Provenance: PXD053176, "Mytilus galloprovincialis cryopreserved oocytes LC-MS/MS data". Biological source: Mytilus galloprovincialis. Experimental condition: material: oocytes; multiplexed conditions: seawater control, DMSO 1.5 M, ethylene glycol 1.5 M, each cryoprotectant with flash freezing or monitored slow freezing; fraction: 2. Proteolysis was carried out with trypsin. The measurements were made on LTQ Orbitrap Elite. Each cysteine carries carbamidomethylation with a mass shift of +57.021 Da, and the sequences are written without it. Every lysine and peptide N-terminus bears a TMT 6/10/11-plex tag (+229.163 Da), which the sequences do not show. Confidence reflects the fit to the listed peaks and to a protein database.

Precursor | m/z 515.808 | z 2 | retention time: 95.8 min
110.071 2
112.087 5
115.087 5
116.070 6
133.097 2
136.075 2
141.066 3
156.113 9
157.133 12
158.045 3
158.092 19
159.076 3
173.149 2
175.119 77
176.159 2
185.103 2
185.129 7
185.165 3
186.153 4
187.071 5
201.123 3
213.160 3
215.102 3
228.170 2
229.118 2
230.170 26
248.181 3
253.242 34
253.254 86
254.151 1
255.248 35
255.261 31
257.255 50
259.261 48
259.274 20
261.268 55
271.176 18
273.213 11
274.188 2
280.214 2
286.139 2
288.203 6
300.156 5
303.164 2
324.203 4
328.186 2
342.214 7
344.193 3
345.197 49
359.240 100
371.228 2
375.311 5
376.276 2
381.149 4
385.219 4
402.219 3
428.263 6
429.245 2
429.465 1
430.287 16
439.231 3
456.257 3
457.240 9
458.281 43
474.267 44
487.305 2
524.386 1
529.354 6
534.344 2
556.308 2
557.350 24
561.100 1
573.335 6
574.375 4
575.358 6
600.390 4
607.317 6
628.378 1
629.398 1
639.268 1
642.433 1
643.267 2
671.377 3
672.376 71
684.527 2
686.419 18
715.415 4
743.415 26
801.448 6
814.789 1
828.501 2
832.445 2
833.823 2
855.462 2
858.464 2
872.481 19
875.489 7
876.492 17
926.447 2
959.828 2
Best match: DIVDALR
Confidence in the match: low
Other candidates: DLVDAIR - low
Matched peaks (top candidate): {"y(1)+ +R": 175.119, "y(2)+ +L": 288.203, "y(3)+ +A": 359.240, "y(4)+ +D": 474.267, "y(5)+ +V": 573.335, "y(6)+ +I": 686.419, "b(1)+ +D": 345.197, "b(2)+ +I": 458.281, "b(3)+ +V": 557.350, "b(4)+ +D": 672.376, "b(5)+ +A": 743.415, "y(1)-NH3+": 158.092, "y(2)-NH3+": 271.176, "y(3)-NH3+": 342.214, "y(4)-H2O+": 456.257, "y(4)-NH3+": 457.240, "y(5)-NH3+": 556.308, "a(2)+": 430.287, "a(3)+": 529.354, "a(5)+": 715.415, "internal AL-CO": 157.133, "internal DA-CO": 159.076, "internal AL": 185.129, "internal IV-CO": 185.165, "internal DA": 187.071, "internal IV": 213.160, "internal VD": 215.102, "internal VDA": 286.139, "internal DAL": 300.156, "internal IVD": 328.186, "immonium R-NH3": 112.087, "cleaved tag": 230.170}